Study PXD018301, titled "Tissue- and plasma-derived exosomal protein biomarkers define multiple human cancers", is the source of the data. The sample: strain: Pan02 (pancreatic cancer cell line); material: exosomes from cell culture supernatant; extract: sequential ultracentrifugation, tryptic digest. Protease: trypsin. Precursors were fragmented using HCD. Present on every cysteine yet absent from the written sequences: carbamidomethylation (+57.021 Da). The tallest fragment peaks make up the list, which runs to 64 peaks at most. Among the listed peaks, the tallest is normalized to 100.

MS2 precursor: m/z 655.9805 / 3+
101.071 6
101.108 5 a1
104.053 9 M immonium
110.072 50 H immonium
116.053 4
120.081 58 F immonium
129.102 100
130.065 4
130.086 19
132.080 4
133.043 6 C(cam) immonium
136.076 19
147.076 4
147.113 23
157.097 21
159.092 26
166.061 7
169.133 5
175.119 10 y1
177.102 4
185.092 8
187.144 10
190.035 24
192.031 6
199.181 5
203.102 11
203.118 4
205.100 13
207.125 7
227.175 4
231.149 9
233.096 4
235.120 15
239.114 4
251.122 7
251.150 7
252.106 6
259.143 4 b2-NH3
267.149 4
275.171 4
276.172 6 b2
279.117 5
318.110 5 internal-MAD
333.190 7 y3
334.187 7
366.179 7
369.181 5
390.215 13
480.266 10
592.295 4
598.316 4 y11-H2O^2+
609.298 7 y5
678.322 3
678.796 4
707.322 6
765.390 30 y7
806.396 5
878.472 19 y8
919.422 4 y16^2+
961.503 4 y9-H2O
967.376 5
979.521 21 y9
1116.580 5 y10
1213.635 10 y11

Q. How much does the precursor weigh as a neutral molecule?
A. First m/z − 1.00728, then × 3: 1964.920 Da.

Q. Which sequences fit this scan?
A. KFMADCPHTIGVEFGTR (prob. 99%)

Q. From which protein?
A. Ras-related protein Rab-14 (RAB14, P61106, Homo sapiens), residues 35 to 51; number of other genes with the same peptide: 1.

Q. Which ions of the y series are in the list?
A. y1, y3, y5, y7, y8, y9, y10, y11 and y16.